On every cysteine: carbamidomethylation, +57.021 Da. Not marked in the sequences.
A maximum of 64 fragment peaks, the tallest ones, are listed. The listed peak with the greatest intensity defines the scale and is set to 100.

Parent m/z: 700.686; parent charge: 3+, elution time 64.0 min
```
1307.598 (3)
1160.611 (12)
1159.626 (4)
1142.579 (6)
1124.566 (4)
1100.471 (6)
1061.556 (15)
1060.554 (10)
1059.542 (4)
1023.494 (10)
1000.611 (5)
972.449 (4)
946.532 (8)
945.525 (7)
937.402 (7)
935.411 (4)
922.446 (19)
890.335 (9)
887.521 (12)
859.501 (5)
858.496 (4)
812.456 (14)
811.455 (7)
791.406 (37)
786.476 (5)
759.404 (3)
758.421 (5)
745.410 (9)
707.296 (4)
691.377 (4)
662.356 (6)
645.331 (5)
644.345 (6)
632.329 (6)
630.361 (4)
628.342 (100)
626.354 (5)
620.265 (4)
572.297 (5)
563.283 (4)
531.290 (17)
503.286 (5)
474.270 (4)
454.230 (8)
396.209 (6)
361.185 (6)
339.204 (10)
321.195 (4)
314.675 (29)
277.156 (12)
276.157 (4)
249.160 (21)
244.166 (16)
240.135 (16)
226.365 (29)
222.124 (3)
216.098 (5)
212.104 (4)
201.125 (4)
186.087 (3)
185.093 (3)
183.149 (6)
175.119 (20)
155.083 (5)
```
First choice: LYANTVLSGGTTMYPGIADR
Match confidence: very strong, 99%
Alternatives: none
Molecular formula: C92H146N24O30S | Theoretical neutral mass: 2099.0357 Da | Matched intensity: 54% | Backbone bonds with an ion: 11 of 19 | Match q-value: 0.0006 | Neutral mass: 2099.036 Da | Specificity: one end was not made by the enzyme | Order not shown by the fragments: L1-Y2, A3-T5, L7-T11, A18-D19
Ions assigned:
155.083 → internal PG
175.119 → y1
186.087 → internal AN
201.125 → internal TV
216.098 → internal NT
249.160 → a2
277.156 → b2
314.675 → y6(2+)
339.204 → internal PGIA
361.185 → y3
396.209 → y7(2+)
454.230 → internal PGIAD
474.270 → y4
531.290 → y5
563.283 → b5
628.342 → y6
644.345 → b6-18
645.331 → b6-17
662.356 → b6
791.406 → y7
922.446 → y8
1023.494 → y9
1059.542 → b11-18
1307.598 → y13-18

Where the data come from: Sample from Homo sapiens. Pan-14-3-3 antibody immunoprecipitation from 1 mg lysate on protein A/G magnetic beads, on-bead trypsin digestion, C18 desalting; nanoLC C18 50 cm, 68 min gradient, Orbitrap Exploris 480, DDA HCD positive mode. Recorded for this sample: strain: MCF7; material: cells; extract: pan-14-3-3 immunoprecipitation. The digestion used trypsin. Recorded with HCD fragmentation (instrument: Orbitrap Exploris 480).